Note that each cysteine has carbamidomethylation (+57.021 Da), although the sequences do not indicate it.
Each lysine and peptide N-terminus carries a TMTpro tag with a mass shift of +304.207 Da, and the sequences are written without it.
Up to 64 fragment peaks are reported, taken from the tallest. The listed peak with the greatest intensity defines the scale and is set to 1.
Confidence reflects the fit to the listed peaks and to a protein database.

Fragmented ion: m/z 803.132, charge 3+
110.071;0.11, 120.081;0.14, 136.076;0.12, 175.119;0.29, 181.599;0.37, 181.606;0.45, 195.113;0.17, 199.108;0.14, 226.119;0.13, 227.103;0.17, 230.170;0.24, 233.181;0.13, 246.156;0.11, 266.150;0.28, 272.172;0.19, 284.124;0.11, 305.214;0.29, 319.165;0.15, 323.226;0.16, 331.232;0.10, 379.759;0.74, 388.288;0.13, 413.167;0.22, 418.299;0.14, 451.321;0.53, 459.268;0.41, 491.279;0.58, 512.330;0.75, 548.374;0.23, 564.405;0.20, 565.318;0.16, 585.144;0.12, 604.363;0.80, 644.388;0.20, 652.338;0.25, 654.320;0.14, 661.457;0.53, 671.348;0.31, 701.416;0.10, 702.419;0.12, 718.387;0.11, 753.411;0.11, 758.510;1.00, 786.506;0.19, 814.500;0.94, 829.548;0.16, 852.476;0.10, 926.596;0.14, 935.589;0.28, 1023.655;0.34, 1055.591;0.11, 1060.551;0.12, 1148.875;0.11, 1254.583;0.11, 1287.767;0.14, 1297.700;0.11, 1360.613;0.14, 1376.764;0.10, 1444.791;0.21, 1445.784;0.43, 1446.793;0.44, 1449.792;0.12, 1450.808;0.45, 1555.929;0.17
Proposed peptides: {"ADIPLPEGEASPPAPPLK": 0.99}
Modified residues: only the fixed ones
Molecular formula: C98[13C]14H181N21[15N]4O32
From protein: V-type proton ATPase 116 kDa subunit a 2 (Atp6v0a2, P15920)
Species: Mus musculus
Observed mass: 2406.374 Da
Residues whose order the peaks leave open: A1-D2, P6-A10
Fragment matches: 195.113: int PP, 199.108: int PE-CO, 227.103: int PE, 266.150: int PPA, 284.124: int PEG, 305.214: intact tag, 331.232: y3++, 379.759: y4++, 413.167: int PEGE, 451.321: y1, 491.279: b2, 512.330: y7++, 564.405: y2, 604.363: b3, 661.457: y3, 701.416: b4, 758.510: y4, 786.506: a5, 814.500: b5, 829.548: y5, 926.596: y6, 1023.655: y7, 1297.700: b10

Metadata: The material is from Mus musculus. Conditions of this sample: multiplex: pooled TMTpro-16plex channels of mixed experimental conditions. Cleavage enzyme: trypsin. Acquisition: HCD on Orbitrap Eclipse.